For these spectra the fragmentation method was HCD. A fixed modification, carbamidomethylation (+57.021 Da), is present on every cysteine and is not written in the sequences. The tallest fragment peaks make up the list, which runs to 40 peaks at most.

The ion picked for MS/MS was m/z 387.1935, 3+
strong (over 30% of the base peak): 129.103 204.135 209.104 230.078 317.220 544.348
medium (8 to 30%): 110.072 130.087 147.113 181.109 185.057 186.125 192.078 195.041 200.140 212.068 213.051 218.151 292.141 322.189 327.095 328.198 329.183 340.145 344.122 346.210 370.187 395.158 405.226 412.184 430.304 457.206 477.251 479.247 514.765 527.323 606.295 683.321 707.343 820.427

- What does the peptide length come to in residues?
  Its length is 10 residues.

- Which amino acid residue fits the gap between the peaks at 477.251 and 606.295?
  The residue mass of glutamate (E) is 129.043, which matches the gap of 129.044.

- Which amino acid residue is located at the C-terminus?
  Lysine [K].

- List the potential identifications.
  MAHLTEMQAK
Posterior probability: 0.99

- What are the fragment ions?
  110.072 → Imm-H
129.103 → y(1)-H2O+
130.087 → y(1)-NH3+
147.113 → y(1)+
200.140 → y(2)-H2O+
218.151 → y(2)+
322.189 → AHL internal
328.198 → y(3)-H2O+
329.183 → y(3)-NH3+
340.145 → b(3)+
346.210 → y(3)+
477.251 → y(4)+
479.247 → y(8)++
514.765 → y(9)++
606.295 → y(5)+
683.321 → b(6)+
707.343 → y(6)+
820.427 → y(7)+

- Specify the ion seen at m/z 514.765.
  At m/z 514.765 the ion is y(9)++, which denotes the last 9 residues (AHLTEMQAK), charge 2+.

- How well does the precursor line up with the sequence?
  Calc. m/z 387.1915, error +5.3 ppm.

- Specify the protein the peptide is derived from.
  Leupaxin (LPXN, O60711), residues 97 to 106.